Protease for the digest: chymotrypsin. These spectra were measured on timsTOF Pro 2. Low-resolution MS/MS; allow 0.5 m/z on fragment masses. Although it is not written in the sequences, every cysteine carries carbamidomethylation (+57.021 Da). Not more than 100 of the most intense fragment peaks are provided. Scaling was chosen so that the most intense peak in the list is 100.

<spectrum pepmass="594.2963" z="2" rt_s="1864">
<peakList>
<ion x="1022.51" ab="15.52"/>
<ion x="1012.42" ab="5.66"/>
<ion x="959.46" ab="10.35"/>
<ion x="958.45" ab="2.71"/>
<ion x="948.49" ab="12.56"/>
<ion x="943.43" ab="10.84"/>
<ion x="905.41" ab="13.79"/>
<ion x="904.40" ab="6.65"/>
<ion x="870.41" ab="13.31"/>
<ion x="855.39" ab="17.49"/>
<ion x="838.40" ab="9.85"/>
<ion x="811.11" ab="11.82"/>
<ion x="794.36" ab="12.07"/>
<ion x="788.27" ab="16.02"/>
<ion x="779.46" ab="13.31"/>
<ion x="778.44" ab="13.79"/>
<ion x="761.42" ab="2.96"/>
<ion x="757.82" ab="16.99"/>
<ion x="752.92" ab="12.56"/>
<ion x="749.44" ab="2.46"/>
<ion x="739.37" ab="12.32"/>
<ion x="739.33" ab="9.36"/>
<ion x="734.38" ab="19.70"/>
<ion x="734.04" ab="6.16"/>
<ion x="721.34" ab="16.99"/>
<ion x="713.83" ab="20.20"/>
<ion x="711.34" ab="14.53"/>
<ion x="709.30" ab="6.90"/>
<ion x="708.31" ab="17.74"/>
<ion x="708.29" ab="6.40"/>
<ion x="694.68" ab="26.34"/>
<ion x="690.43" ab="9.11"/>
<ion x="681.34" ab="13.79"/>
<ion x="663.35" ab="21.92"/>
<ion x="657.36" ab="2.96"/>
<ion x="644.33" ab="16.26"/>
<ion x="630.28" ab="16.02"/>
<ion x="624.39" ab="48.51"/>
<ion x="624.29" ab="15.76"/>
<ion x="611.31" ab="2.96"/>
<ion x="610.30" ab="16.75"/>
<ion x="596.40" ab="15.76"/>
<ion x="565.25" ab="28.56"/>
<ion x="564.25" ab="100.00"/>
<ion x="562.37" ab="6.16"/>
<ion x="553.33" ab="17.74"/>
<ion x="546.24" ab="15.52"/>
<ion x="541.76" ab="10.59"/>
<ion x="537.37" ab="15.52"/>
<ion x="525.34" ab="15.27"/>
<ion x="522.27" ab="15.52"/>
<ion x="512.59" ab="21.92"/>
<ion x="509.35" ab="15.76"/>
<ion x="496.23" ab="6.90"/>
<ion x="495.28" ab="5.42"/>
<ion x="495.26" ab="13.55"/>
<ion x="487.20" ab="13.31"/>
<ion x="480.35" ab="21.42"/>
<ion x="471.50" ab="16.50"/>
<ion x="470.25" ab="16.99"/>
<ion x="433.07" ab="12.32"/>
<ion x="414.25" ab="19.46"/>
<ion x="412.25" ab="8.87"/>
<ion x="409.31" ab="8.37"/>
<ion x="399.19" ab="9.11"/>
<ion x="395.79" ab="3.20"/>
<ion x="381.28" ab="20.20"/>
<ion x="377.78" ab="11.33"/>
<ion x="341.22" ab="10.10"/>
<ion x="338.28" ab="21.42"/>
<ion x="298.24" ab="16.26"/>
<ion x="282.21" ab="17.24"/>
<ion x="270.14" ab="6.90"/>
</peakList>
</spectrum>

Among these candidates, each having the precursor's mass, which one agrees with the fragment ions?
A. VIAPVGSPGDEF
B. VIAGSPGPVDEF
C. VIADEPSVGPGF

Select A (VIAPVGSPGDEF).

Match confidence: 0.99
Peaks accounted for: y5 (564.25); b7 (624.39); y5 M+1 (565.25); b5 (480.35); b4 (381.28); y7 (708.31); b6 (537.37); y5-H2O (546.24); b11 (1022.51); b9 (778.44); y7 M+1 (709.30); y9 (904.40); b9-NH3 (761.42)